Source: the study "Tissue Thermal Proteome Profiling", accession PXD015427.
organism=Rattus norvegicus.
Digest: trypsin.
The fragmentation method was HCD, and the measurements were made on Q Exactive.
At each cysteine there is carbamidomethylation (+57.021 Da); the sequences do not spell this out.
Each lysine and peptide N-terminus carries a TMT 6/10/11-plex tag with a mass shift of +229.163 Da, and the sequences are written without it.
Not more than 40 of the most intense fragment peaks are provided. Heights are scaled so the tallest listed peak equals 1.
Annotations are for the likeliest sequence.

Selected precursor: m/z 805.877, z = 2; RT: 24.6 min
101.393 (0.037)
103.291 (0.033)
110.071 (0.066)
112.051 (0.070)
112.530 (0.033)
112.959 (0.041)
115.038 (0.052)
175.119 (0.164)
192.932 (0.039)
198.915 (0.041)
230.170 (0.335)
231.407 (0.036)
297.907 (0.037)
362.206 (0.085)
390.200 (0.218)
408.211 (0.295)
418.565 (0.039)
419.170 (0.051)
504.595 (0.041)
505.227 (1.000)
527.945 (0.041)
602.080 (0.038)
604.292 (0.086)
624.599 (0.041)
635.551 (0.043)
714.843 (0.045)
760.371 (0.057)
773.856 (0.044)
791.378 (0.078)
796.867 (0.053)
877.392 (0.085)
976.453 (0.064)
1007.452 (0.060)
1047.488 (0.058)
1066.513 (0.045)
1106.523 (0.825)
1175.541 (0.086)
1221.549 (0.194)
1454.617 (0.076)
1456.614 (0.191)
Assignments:
ion	m/z
y1	175.119
y7	791.378
y9	1007.452
y10	1106.523
y11	1221.549
b1	390.200
b2	505.227
b3	604.292
b6	877.392
b7	976.453
b8	1047.488
b9	1175.541
y3-17	419.170
a1	362.206
precursor-18(2+)	796.867
tag ion	230.170
Sequences that fit:
1) CN[+0.9840]VSEGVAQCTR (confident)
Modified residues: deamidation on N2
Elemental formula: C60[13C]4H108N19[15N]O24S2
Monoisotopic mass: 1609.7391 Da
Explained intensity: 70%
Backbone bonds with an ion: 9 of 11
Observed mass: 1609.739 Da
Stretches of unproven order: S4-E5, C10-T11